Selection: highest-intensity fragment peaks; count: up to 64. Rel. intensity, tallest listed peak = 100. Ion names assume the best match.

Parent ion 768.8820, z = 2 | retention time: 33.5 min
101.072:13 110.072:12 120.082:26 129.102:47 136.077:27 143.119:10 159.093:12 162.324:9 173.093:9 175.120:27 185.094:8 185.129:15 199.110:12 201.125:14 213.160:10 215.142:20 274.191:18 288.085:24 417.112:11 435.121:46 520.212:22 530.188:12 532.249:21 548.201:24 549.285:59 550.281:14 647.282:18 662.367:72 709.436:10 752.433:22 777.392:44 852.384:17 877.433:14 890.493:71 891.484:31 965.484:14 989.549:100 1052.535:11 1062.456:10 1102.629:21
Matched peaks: {"immonium Y": 136.077, "y(1)": 175.120, "int(IV)": 213.160, "b(3)": 288.085, "b(4)-H2O": 417.112, "b(4)": 435.121, "a(5)": 520.212, "b(5)-H2O": 530.188, "y(4)-NH3": 532.249, "b(5)": 548.201, "y(4)": 549.285, "b(6)": 647.282, "y(5)": 662.367, "y(6)": 777.392, "y(8)": 989.549, "y(9)": 1102.629}
Top hit: DGDM[+15.9949]IVIDIPNYR
Posterior probability: 0.90
Alternative assignments: none close
PTMs: oxidation on M4; Chemical formula: C66H105N17O23S; Calculated mass: 1535.7290 Da; Error: +13.3 ppm; From protein: Dihydroxy-acid dehydratase (ilvD, A0A1M6E5L9); Precursor neutral mass: 1535.749 Da; Stretches of unproven order: D1-D3, P10-Y12

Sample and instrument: Organism of origin: Desulfofundulus sp. TPOSR. Sample conditions: strain: TPOSR (DSM 110707); genome: GCF_011393055.1; material: cells; treatment: methanol (20 mM) as electron donor; time: mid-exponential phase. Protein cleavage by trypsin. MS instrument: Orbitrap Exploris 480 | fragmentation: HCD.